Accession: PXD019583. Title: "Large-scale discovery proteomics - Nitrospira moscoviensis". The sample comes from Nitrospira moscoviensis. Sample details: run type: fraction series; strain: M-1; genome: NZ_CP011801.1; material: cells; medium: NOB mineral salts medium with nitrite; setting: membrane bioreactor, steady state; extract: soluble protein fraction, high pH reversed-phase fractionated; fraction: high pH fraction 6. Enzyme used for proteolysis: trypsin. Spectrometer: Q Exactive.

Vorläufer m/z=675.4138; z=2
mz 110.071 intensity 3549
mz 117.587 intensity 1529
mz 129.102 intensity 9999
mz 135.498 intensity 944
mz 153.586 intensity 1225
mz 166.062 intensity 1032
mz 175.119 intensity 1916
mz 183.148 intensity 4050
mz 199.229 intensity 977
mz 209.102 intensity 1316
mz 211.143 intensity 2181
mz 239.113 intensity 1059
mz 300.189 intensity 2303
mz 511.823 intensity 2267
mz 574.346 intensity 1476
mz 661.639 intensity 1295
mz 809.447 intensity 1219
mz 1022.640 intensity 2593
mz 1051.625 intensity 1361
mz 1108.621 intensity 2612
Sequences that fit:
  KLGVTRPANLPIA: strong
PTMs: none
Molecular formula: C61H108N18O16
Calculated monoisotopic mass: 1348.8191 Da
Precursor error: -4.5 ppm
Explained intensity: 11%
Bond coverage: 3 of 12
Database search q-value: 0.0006
Protein: Nif-specific regulatory protein NifA (nifA, A0A0K2GIZ6)
Residues: 496-508
Protein's organism: Nitrospira moscoviensis
Order not fixed by the main ion series: K1-G3, V4-L10, I12-A13
Explained peaks: y3+ at 300.189; b11++ at 574.346; y10+ at 1051.625